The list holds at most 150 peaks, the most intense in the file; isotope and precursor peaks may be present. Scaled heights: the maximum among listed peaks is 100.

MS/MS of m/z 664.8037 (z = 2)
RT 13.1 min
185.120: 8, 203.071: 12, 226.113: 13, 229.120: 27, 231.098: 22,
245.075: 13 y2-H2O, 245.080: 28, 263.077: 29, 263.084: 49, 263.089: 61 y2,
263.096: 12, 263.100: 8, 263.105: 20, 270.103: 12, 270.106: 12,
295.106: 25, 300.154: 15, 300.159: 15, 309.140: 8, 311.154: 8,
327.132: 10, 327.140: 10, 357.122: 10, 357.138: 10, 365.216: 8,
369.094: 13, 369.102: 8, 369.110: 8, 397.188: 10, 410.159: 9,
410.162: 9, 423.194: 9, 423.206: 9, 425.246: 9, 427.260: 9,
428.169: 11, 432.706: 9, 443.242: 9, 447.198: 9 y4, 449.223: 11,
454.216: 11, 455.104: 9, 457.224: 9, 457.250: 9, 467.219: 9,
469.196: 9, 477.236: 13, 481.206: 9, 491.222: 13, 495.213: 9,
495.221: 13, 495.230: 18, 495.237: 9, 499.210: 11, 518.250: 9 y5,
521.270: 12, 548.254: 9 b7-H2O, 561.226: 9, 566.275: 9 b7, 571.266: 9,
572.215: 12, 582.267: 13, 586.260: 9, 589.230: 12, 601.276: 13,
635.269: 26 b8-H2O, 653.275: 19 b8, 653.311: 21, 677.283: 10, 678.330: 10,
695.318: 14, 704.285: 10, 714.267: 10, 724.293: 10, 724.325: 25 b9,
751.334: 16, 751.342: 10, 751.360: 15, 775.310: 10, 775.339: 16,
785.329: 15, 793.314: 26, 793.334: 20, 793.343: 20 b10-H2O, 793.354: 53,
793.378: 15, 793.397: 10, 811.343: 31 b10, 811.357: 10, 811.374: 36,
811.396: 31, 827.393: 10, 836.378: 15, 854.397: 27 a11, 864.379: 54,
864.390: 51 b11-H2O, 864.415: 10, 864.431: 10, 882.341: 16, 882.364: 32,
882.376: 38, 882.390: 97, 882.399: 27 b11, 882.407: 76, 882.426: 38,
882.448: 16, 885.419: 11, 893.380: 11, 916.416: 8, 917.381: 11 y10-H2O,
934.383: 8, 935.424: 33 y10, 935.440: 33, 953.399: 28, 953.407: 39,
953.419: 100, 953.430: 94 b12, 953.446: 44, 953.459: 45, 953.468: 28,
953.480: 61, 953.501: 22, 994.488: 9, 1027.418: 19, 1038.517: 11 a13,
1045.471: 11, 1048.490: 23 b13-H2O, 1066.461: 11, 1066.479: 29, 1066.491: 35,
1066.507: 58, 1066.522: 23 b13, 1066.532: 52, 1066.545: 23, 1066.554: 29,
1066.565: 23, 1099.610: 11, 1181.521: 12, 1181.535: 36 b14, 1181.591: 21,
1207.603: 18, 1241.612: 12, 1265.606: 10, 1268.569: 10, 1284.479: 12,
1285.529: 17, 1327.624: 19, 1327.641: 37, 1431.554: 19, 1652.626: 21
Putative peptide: APAGPGDSASAALDE (99%)
Chemical formula: C54H85N15O24
Share of listed intensity explained: 19%
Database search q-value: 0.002
Species: Homo sapiens
Observed mass: 1327.593 Da
Residues the ladder does not order: A1-P5, G6-D7

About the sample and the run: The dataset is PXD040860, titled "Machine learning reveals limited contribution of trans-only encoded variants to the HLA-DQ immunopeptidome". The sample is from Homo sapiens. Sample details: run type: fraction series; strain: IHW09031; material: HLA-homozygous B lymphoblastoid cells; medium: RPMI with 15% fetal bovine serum and sodium pyruvate; extract: HLA-DQ-bound peptides (SPVL3 antibody affinity eluate); fraction: RP-HPLC fraction 17. Prep note: protease digestion skipped. Data were collected on TripleTOF 5600.